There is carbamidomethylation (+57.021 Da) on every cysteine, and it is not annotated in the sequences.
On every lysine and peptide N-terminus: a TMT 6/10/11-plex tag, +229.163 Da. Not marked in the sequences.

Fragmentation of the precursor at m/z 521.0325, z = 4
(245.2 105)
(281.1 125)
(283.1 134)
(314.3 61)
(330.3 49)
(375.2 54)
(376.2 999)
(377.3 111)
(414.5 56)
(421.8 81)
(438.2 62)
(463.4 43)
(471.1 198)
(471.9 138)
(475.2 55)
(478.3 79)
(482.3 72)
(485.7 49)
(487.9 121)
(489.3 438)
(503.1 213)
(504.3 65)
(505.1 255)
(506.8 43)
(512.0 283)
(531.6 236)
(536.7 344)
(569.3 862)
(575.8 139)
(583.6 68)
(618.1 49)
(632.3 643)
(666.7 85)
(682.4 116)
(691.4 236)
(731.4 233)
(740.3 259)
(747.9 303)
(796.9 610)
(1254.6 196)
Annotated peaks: 245.2 -> y2^2 | 376.2 -> y1 | 377.3 -> y1 M+1 | 421.8 -> b6-98^2 | 482.3 -> b2 | 489.3 -> y2 | 575.8 -> b8^2 | 583.6 -> b9-98^2 | 632.3 -> b9^2 | 666.7 -> b10-18^2 | 691.4 -> b11-98^2 | 731.4 -> y4 | 740.3 -> b11^2 | 747.9 -> b12-98^2 | 796.9 -> b12^2
Possible sequences: {"AT(+79.97)PPPS(+79.97)PLLSELLK": "strong, 90%"}
PTMs: phosphorylation on T2 and phosphorylation on S6; Calculated monoisotopic mass: 2080.1028 Da; Mass error: -0.9 ppm; Share of listed intensity explained: 53%; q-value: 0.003; Neutral mass: 2080.101 Da; Residues the ladder does not order: A1-T2, P3-L8

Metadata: organism=Homo sapiens. Nuclear/cytosolic fractionation; LysC/trypsin digestion, TMT labelling and pooling, Fe-NTA phosphopeptide enrichment, high-pH reversed-phase fractionation (6 fractions); nanoLC on Accucore150 C18, Orbitrap Fusion Lumos, SPS-MS3 TMT. The sample: strain: HEK293T; material: cells; extract: phosphopeptide enrichment (Fe-NTA); fraction: 5. Protease: trypsin. Measured on Orbitrap Fusion Lumos (CID). MS2 resolution: low (0.5 m/z tolerance).